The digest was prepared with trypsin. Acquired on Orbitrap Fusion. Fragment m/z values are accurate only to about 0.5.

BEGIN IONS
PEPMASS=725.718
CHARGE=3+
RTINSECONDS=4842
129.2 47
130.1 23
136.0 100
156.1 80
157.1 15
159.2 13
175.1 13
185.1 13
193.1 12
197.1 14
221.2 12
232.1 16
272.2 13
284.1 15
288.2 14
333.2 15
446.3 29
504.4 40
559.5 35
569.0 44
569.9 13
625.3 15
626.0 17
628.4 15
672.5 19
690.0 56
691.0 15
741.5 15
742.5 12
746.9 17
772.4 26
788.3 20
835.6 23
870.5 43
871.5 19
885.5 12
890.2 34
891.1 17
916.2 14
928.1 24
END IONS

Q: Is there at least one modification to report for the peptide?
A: None to report.

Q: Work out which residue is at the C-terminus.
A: It is histidine (H).

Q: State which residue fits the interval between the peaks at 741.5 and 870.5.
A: That is a gap of 129.0, so it matches glutamate (E) (residue mass 129.0).

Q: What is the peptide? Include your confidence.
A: DRLTAAIEHELELTEGIKH
Posterior probability: 99%

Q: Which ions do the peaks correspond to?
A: 156.1 -> y1 | 284.1 -> y2 | 272.2 -> b2 | 193.1 -> b3^2 | 628.4 -> b6 | 741.5 -> b7 | 870.5 -> b8 | 504.4 -> b9^2 | 569.0 -> b10^2 | 625.3 -> b11^2 | 690.0 -> b12^2 | 890.2 -> b16^2 | 871.5 -> b8+i